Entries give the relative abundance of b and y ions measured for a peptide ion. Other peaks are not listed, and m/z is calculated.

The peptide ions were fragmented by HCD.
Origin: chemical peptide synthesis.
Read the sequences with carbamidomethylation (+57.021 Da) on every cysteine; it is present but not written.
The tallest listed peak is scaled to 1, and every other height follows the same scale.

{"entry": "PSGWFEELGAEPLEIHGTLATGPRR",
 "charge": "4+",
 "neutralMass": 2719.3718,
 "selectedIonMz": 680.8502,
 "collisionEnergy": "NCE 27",
 "mz_array": [175.119, 185.092, 242.114, 355.869, 393.563, 428.193, 436.259, 436.577, 464.770, 474.272, 506.623, 533.299, 549.637, 573.316, 575.261, 589.841, 592.323, 630.018, 654.363, 673.032, 704.304, 710.905, 759.431, 765.069, 823.952, 833.346, 846.103, 859.471, 875.114, 887.982, 896.931, 928.532, 944.524, 946.430, 1003.452, 1009.045, 1073.566, 1074.489, 1147.100, 1203.532],
 "intensity_array": [0.02, 0.02, 0.02, 0.02, 0.02, 0.06, 0.01, 0.01, 0.06, 0.01, 0.43, 0.10, 0.02, 0.03, 0.07, 0.09, 0.05, 0.05, 0.12, 0.01, 0.08, 0.08, 1.00, 0.02, 0.17, 0.17, 0.01, 0.08, 0.01, 0.35, 0.01, 0.01, 0.07, 0.06, 0.08, 0.04, 0.01, 0.06, 0.01, 0.07],
 "annotation": ["y1", "b2", "b3", "y10^3+", "y11^3+", "b4", "y8^2+", "y12^3+", "y9^2+", "y13^3+", "y14^3+", "y10^2+", "y15^3+", "y16^3+", "b5", "y11^2+", "y17^3+", "y18^3+", "y12^2+", "y19^3+", "b6", "y13^2+", "y14^2+", "y21^3+", "y15^2+", "b7", "y23^3+", "y16^2+", "y24^3+", "y17^2+", "b16^2+", "y9", "y18^2+", "b8", "b9", "y19^2+", "y20^2+", "b10", "y21^2+", "b11"]}

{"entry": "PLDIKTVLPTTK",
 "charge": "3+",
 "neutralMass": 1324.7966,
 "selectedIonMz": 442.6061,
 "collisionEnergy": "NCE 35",
 "mz_array": [147.113, 211.144, 223.634, 248.160, 280.176, 284.179, 326.171, 334.703, 349.208, 384.237, 439.255, 440.779, 444.282, 446.261, 500.824, 558.337, 559.345, 567.350, 614.879, 658.413, 668.398, 759.461, 767.466, 880.550, 887.556],
 "intensity_array": [0.21, 0.23, 0.09, 0.30, 0.02, 0.01, 0.80, 0.07, 0.14, 0.04, 0.17, 0.02, 0.10, 1.00, 0.03, 0.06, 0.35, 0.08, 0.06, 0.15, 0.05, 0.25, 0.03, 0.02, 0.04],
 "annotation": ["y1", "b2", "y4^2+", "y2", "y5^2+", "b5^2+", "b3", "b6^2+", "y3", "b7^2+", "b4", "b8^2+", "y8^2+", "y4", "y9^2+", "y10^2+", "y5", "b5", "y11^2+", "y6", "b6", "y7", "b7", "b8", "y8"]}

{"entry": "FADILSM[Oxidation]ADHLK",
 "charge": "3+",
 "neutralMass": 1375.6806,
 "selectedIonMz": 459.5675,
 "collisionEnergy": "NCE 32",
 "mz_array": [147.113, 199.132, 219.113, 260.197, 292.164, 334.140, 365.681, 397.256, 409.197, 447.224, 465.739, 512.283, 522.281, 560.308, 579.795, 583.320, 615.313, 730.355, 817.387, 930.471, 1043.555],
 "intensity_array": [0.21, 0.01, 0.52, 0.17, 0.02, 0.68, 0.11, 0.44, 0.31, 0.14, 0.32, 0.21, 0.07, 0.03, 0.08, 0.59, 0.06, 0.29, 1.00, 0.46, 0.02],
 "annotation": ["y1", "y3^2+", "b2", "y2", "y5^2+", "b3", "y6^2+", "y3", "y7^2+", "b4", "y8^2+", "y4", "y9^2+", "b5", "y10^2+", "y5", "y11^2+", "y6", "y7", "y8", "y9"]}

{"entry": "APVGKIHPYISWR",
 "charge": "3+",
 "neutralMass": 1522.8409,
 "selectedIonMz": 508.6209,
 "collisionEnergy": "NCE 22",
 "mz_array": [169.097, 175.119, 268.166, 352.216, 411.219, 448.230, 479.748, 482.274, 536.290, 538.816, 561.314, 600.338, 628.849, 678.383, 703.425, 724.378, 726.909, 821.430, 958.489],
 "intensity_array": [0.18, 0.04, 0.07, 0.06, 1.00, 0.05, 0.04, 0.08, 0.02, 0.03, 0.14, 0.04, 0.54, 0.73, 0.40, 0.05, 0.12, 0.10, 0.02],
 "annotation": ["b2", "y1", "b3", "b7^2+", "y6^2+", "y3", "y7^2+", "b9^2+", "y8^2+", "b10^2+", "y4", "y9^2+", "y10^2+", "y11^2+", "b7", "y5", "y12^2+", "y6", "y7"]}

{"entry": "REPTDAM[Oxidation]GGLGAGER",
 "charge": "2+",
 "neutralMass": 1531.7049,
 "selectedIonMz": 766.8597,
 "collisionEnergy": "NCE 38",
 "mz_array": [175.119, 286.151, 304.162, 361.183, 432.220, 437.690, 484.251, 489.242, 599.278, 602.326, 659.347, 670.315, 716.369, 931.394, 934.441, 1247.568],
 "intensity_array": [0.62, 0.45, 0.05, 0.06, 0.06, 0.04, 0.06, 0.08, 1.00, 0.04, 0.08, 0.05, 0.27, 0.06, 0.08, 0.06],
 "annotation": ["y1", "b2", "y2", "y3", "y4", "b8^2+", "b4", "y5", "b5", "y6", "y7", "b6", "y8", "b9", "y10", "y13"]}

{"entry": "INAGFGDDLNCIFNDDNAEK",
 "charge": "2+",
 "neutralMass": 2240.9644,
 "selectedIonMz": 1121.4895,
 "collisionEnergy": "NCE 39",
 "mz_array": [147.113, 228.134, 276.155, 299.171, 347.193, 356.193, 461.235, 576.262, 790.337, 805.332, 952.401, 1065.485, 1225.515],
 "intensity_array": [0.26, 1.00, 0.25, 0.19, 0.30, 0.15, 0.55, 0.49, 0.08, 0.51, 0.71, 0.21, 0.16],
 "annotation": ["y1", "b2", "y2", "b3", "y3", "b4", "y4", "y5", "b8", "y7", "y8", "y9", "y10"]}

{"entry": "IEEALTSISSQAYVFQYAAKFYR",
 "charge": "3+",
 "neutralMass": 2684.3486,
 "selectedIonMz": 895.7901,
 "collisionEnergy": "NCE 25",
 "mz_array": [175.119, 243.134, 338.182, 372.177, 443.214, 485.251, 556.298, 597.309, 613.346, 646.843, 657.345, 684.383, 728.375, 744.377, 755.420, 763.893, 827.922, 857.461, 871.438, 914.954, 918.483, 971.497, 1015.013, 1046.542, 1065.536, 1122.078, 1157.597, 1193.610, 1222.118, 1286.640, 1292.679, 1455.742, 1526.779],
 "intensity_array": [0.03, 0.44, 0.02, 0.28, 0.46, 0.08, 0.16, 0.04, 0.03, 0.02, 0.08, 0.03, 0.05, 0.03, 0.05, 0.05, 0.06, 0.02, 0.23, 0.73, 0.06, 0.33, 0.63, 0.04, 1.00, 0.31, 0.23, 0.10, 0.30, 0.05, 0.05, 0.05, 0.03],
 "annotation": ["y1", "b2", "y2", "b3", "b4", "y3", "b5", "y9^2+", "y4", "y10^2+", "b6", "y5", "y11^2+", "b7", "y6", "y12^2+", "y13^2+", "b8", "y14^2+", "y15^2+", "y7", "y16^2+", "y17^2+", "y8", "y18^2+", "y19^2+", "y20^2+", "y9", "y21^2+", "y22^2+", "y10", "y11", "y12"]}

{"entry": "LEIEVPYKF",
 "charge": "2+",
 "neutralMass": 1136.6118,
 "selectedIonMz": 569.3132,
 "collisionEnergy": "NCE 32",
 "mz_array": [166.086, 243.134, 277.652, 294.181, 327.186, 356.218, 448.250, 457.245, 485.261, 554.297, 584.329, 653.366, 681.382, 782.408, 895.492, 1024.535],
 "intensity_array": [0.04, 1.00, 0.01, 0.32, 0.01, 0.08, 0.01, 0.07, 0.09, 0.98, 0.02, 0.29, 0.01, 0.17, 0.38, 0.10],
 "annotation": ["y1", "b2", "y4^2+", "y2", "y5^2+", "b3", "y7^2+", "y3", "b4", "y4", "b5", "y5", "b6", "y6", "y7", "y8"]}

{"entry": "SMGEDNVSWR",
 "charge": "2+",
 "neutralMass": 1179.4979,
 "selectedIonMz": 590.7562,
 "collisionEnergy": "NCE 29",
 "mz_array": [175.119, 219.080, 276.101, 361.198, 405.144, 448.230, 520.171, 634.214, 661.342, 733.282, 776.369, 905.411, 962.433, 1093.473],
 "intensity_array": [0.06, 0.18, 0.07, 0.05, 0.02, 0.25, 0.01, 0.01, 0.15, 0.02, 0.24, 0.10, 1.00, 0.01],
 "annotation": ["y1", "b2", "b3", "y2", "b4", "y3", "b5", "b6", "y5", "b7", "y6", "y7", "y8", "y9"]}

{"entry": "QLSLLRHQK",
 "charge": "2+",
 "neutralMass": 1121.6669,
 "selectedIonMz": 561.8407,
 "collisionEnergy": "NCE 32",
 "mz_array": [147.113, 242.150, 275.171, 329.182, 397.753, 412.230, 424.759, 441.269, 488.788, 497.811, 568.331, 681.415, 711.451, 794.500, 848.510, 881.532, 976.569, 994.616],
 "intensity_array": [0.33, 0.23, 0.08, 0.06, 0.04, 0.11, 0.16, 0.11, 0.24, 0.09, 0.22, 0.22, 0.06, 0.17, 0.12, 1.00, 0.05, 0.11],
 "annotation": ["y1", "b2", "y2", "b3", "y6^2+", "y3", "b7^2+", "y7^2+", "b8^2+", "y8^2+", "y4", "y5", "b6", "y6", "b7", "y7", "b8", "y8"]}

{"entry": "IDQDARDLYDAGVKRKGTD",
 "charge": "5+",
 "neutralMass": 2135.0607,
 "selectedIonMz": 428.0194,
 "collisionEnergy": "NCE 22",
 "mz_array": [134.045, 229.118, 235.092, 287.503, 311.182, 349.524, 352.706, 357.177, 402.240, 403.879, 407.688, 420.209, 430.751, 464.230, 466.270, 472.204, 523.783, 531.950, 545.762, 555.629, 576.310, 593.971, 603.275, 605.315, 636.657, 661.857, 699.342, 704.405, 719.370, 814.369, 927.453],
 "intensity_array": [0.06, 0.14, 0.01, 0.03, 0.45, 0.08, 0.02, 0.03, 0.07, 0.07, 0.18, 0.01, 0.53, 0.12, 0.76, 0.09, 1.00, 0.04, 0.02, 0.20, 0.02, 0.77, 0.09, 0.22, 0.03, 0.01, 0.02, 0.02, 0.01, 0.10, 0.03],
 "annotation": ["y1", "b2", "y2", "y8^3+", "y9^3+", "y10^3+", "y6^2+", "b3", "y7^2+", "y11^3+", "b7^2+", "y4", "y8^2+", "b8^2+", "y9^2+", "b4", "y10^2+", "y14^3+", "b9^2+", "y15^3+", "y5", "y16^3+", "b10^2+", "y11^2+", "y17^3+", "y12^2+", "b6", "y6", "y13^2+", "b7", "b8"]}

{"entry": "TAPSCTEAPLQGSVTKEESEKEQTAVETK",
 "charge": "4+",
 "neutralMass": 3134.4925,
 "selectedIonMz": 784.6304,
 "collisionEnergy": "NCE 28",
 "mz_array": [147.113, 173.092, 248.160, 270.145, 377.203, 476.271, 547.309, 625.317, 648.356, 689.838, 703.350, 754.360, 773.396, 797.075, 818.407, 840.089, 868.931, 873.771, 905.457, 920.440, 927.115, 956.126, 988.477, 990.492, 1054.521, 1159.590],
 "intensity_array": [0.33, 0.71, 0.75, 0.12, 0.24, 0.12, 0.20, 0.18, 0.13, 0.14, 0.28, 0.29, 1.00, 0.57, 0.17, 0.35, 0.24, 0.39, 0.24, 0.14, 0.31, 0.23, 0.94, 0.80, 0.20, 0.32],
 "annotation": ["y1", "b2", "y2", "b3", "y3", "y4", "y5", "y11^2+", "y6", "y12^2+", "y19^3+", "y13^2+", "y21^3+", "y22^3+", "y14^2+", "y23^3+", "y15^2+", "y24^3+", "y8", "b26^3+", "y25^3+", "y26^3+", "y27^3+", "y18^2+", "y19^2+", "y21^2+"]}